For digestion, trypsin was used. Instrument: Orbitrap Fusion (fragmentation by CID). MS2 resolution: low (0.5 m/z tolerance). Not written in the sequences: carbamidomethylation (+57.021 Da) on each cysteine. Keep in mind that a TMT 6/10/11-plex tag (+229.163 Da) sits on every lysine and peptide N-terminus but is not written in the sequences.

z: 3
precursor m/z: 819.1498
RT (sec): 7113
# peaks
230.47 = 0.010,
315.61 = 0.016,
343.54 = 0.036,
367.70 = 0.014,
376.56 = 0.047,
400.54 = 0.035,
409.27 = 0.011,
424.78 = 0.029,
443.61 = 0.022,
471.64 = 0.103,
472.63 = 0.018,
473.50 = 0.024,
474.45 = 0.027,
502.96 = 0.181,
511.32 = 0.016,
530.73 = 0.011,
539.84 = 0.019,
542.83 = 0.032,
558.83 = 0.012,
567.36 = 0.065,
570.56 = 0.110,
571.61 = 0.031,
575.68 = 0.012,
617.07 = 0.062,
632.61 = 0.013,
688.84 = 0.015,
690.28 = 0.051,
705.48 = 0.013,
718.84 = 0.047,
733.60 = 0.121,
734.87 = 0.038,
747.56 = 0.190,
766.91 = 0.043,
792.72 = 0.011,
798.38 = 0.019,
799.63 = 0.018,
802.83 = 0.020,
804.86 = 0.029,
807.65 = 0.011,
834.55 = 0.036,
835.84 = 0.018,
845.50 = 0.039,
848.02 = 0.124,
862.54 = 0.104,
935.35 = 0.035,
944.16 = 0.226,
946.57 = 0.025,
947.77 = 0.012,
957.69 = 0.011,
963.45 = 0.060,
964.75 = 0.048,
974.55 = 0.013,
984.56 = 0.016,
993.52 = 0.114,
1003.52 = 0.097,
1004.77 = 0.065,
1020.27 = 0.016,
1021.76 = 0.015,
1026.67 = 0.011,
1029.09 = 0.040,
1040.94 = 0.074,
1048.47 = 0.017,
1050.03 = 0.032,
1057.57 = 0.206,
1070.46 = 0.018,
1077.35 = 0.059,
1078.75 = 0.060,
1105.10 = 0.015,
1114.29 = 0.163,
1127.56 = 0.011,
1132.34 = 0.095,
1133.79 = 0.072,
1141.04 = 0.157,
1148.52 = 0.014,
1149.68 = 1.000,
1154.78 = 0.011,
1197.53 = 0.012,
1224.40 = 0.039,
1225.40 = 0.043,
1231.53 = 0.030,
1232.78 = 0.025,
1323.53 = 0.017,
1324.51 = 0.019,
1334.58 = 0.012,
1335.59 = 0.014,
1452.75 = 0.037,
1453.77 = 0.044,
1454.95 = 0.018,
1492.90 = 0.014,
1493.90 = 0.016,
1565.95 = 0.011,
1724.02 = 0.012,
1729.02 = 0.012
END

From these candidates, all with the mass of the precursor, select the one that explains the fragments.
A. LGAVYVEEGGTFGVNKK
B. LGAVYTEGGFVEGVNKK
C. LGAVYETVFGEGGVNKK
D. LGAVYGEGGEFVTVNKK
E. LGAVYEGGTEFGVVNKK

B
Matched b and y ions by option: 18 for A, 27 for B, 20 for C, 14 for D and 17 for E.

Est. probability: 0.90
Peak annotations: y16 2+ at 1057.57 | y2 or b5 at 733.60 | y14 2+ at 993.52 | b4 at 570.56 | b3 at 471.64 | y5 at 1003.52 | b16 2+ at 1040.94 | b7 at 963.45 | y8 2+ at 690.28 | b12 at 1452.75 | b6 at 834.55 | b1 at 343.54 | b2 at 400.54 | b4 isotope at 571.61 | b3 isotope at 472.63